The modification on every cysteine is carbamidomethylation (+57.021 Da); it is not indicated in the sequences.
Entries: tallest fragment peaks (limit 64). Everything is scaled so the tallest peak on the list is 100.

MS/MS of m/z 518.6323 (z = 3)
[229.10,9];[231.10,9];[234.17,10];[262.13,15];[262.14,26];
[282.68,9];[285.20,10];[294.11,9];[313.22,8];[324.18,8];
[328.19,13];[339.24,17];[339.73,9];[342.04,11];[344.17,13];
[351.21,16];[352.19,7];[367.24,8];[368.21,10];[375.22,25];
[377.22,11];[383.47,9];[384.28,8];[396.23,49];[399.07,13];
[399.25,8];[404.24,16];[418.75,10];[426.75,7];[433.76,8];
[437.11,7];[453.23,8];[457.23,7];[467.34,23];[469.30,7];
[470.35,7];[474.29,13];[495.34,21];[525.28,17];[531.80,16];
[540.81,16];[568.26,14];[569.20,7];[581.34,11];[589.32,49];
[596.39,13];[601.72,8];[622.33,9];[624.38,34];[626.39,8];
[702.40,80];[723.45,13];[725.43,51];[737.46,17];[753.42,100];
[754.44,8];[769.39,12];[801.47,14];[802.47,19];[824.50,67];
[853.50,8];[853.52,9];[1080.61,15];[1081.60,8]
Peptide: RKPLEEVLDVLDK (firm)
Molecular formula: C69H120N18O22 | Calculated monoisotopic mass: 1552.8825 Da | Intensity explained: 53% | Backbone bonds with an ion: 9 of 12 | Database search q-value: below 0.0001 | Protein: C3/C5 convertase (LOC115204449, A0A673WEB9) | Protein positions: 324-336 | Measured neutral mass: 1552.875 Da
Fragment assignments:
m/z 262.14: y2
m/z 285.20: b2
m/z 328.19: int(VLD)
m/z 339.24: int(KPL)
m/z 368.21: b6-H2O^2
m/z 375.22: y3
m/z 377.22: b6^2
m/z 426.75: b7^2
m/z 457.23: int(EVLD)
m/z 467.34: a4
m/z 474.29: y4
m/z 495.34: b4
m/z 531.80: b9-H2O^2
m/z 540.81: b9^2
m/z 581.34: b10-H2O^2
m/z 589.32: y5
m/z 596.39: a5
m/z 624.38: b5
m/z 702.40: y6
m/z 725.43: a6
m/z 753.42: b6
m/z 801.47: y7
m/z 1080.61: b9

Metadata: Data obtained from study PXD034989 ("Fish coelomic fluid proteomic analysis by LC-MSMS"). Proteins were digested with trypsin. These spectra were measured on timsTOF Pro.